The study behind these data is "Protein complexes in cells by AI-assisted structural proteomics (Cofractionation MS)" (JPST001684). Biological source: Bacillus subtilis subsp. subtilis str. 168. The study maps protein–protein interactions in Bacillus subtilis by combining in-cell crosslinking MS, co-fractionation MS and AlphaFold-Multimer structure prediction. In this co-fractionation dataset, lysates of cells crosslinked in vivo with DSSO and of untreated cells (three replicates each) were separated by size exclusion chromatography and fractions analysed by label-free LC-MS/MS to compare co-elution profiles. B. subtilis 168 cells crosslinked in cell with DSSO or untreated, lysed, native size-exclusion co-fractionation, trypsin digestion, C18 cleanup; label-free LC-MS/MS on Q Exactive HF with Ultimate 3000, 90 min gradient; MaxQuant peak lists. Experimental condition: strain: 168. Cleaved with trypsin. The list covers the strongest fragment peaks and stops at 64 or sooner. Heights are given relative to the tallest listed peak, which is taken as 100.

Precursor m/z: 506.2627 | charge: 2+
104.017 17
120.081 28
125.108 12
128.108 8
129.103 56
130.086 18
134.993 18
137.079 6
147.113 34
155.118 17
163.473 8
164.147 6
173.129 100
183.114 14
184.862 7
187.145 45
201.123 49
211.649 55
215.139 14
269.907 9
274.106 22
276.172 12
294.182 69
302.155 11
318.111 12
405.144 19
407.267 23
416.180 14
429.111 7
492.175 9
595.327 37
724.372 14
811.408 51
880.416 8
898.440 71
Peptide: LSSEGMIFK
Posterior probability: 99%
Lower-ranked matches: none in contention
Modifications: none; Monoisotopic mass: 1010.5107 Da; Precursor mass error: +0.2 ppm; Bonds covered: 7 of 8; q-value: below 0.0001; Protein match: DNA helicase IV (helD, O32215); Protein positions: 352-360; Protein's organism: Bacillus subtilis; Measured neutral mass: 1010.511 Da
Ion assignments:
ion	m/z
imm(F)	120.081
y1-H2O+	129.103
y1-NH3+	130.086
y1+	147.113
a2+	173.129
b2-H2O+	183.114
b2+	201.123
internal SEG	274.106
y2-H2O+	276.172
y2+	294.182
internal GMI	302.155
internal EGM	318.111
internal SEGM	405.144
y3+	407.267
y5+	595.327
y6+	724.372
y7+	811.408
y8-H2O+	880.416
y8+	898.440